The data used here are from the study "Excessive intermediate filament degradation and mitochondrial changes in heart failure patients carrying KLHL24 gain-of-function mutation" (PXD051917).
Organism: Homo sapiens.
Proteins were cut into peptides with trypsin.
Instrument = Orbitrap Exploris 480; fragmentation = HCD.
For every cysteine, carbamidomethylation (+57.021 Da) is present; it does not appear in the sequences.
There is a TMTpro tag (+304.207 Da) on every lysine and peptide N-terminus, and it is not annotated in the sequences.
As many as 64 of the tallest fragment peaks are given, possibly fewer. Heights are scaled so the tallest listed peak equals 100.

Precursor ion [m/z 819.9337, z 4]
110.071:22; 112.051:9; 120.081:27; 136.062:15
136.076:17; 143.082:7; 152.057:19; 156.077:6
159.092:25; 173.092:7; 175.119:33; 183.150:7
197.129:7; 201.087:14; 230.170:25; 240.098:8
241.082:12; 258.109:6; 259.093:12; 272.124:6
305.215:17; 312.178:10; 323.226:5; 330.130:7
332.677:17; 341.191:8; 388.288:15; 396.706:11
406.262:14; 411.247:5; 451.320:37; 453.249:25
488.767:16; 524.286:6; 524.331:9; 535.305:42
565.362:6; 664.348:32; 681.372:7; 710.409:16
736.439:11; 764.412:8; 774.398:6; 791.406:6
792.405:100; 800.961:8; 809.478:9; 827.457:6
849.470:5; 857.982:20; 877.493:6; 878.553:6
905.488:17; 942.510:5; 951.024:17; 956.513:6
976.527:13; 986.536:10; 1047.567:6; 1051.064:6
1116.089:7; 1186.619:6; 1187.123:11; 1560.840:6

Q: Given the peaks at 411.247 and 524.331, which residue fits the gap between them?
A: With a residue mass of 113.084, leucine or isoleucine (L/I) matches the gap of 113.084.

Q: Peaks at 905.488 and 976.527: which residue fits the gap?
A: Gap 71.039: alanine (A), residue mass 71.037.

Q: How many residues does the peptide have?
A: 22 amino acid residues.

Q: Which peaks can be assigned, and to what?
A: 175.119: y1 +R, 312.178: y2 +H, 411.247: y3 +V, 524.331: y4 +L, 710.409: y5 +W, 809.478: y6 +V, 736.439: y9²⁺ +TEK, 800.961: y10²⁺ +E, 857.982: y11²⁺ +N, 951.024: y12²⁺ +W, 986.536: y13²⁺ +A, 1051.064: y14²⁺ +E, 1186.619: y17²⁺ +AAE, 406.262: b1 +T, 535.305: b2 +E, 664.348: b3 +E, 792.405: b4 +Q, 905.488: b5 +I, 976.527: b6 +A, 1047.567: b7 +A, 849.470: y11-NH3²⁺, 942.510: y12-NH3²⁺, 774.398: b4-H2O, 764.412: a4, 877.493: a5, 143.082: internal AA, 173.092: internal AE-CO, 201.087: internal AE, 240.098: internal EQ-H2O, 241.082: internal EE-H2O, 258.109: internal EQ, 259.093: internal EE, 272.124: internal AAE, 330.130: internal AEE, 110.071: Imm-H, 159.092: Imm-W, 305.215: tag ion, 1187.123: y17²⁺ isotope

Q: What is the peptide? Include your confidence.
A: TEEQIAAEEAWNETEKVWLVHR
Est. probability: 99%
Alternatives: none in contention

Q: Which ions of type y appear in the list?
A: y1, y2, y3, y4, y5, y6, y9, y10, y11, y12, y13, y14 and y17.